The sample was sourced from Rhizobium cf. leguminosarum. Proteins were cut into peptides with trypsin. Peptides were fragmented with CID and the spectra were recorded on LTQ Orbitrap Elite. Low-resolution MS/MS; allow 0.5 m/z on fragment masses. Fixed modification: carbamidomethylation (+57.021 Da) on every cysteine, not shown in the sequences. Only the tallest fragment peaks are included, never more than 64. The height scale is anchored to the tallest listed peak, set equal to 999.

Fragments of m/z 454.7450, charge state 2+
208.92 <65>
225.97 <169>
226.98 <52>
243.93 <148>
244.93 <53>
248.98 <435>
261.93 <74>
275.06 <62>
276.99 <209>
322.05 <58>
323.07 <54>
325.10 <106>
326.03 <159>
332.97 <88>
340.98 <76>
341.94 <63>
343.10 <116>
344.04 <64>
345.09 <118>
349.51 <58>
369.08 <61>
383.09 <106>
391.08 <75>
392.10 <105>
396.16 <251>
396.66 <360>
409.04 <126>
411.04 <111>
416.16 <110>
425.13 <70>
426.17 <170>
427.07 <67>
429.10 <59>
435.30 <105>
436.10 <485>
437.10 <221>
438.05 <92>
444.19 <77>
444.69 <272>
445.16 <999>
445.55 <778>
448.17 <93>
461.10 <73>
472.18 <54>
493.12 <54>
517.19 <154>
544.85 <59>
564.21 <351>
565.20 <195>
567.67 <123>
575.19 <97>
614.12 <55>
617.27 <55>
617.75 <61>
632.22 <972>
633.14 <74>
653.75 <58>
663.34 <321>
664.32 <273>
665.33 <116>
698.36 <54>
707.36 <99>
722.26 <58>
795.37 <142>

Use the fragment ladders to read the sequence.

The precursor, m/z 454.7450 with charge state 2+, has neutral mass 907.475 Da.

The y ladder begins at 19.018 (water plus a proton) and is read from the C-terminus:
y? 345.09: +326.07 = tentatively Y + Y
y? 416.16: +71.07 = A
y? 517.19: +101.03 = T
y? 632.22: +115.03 = D
y? 795.37: +163.15 = Y
From the last y ion up to MH+: 113.11 = L/I

From the N-terminus, the b series, with one proton (1.007) as its origin:
b2 276.99: +275.98 = perhaps E + F, or E + M(+15.99), or L/I + Y (order unknown)
b3 392.10: +115.11 = D
b4 493.12: +101.02 = T
b5 564.21: +71.09 = A
Going from the last b ion to the whole peptide (MH+ minus water): 326.26 = tentatively Y + Y

Combined: LYDTA<gap 326.07>. These steps give only the mass of each gap. Each L may be isoleucine.

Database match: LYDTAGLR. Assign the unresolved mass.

GLR weighs 326.207, for the gap of 326.07.
The whole peptide comes to 907.476 Da, against 907.475 measured.

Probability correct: 0.95
Fragment assignments:
632.22 → y6
445.55 → p-18^2
248.98 → a2
564.21 → b5
276.99 → b2
517.19 → y5
795.37 → y7
345.09 → y3
416.16 → y4
392.10 → b3
633.14 → y6 iso1
493.12 → b4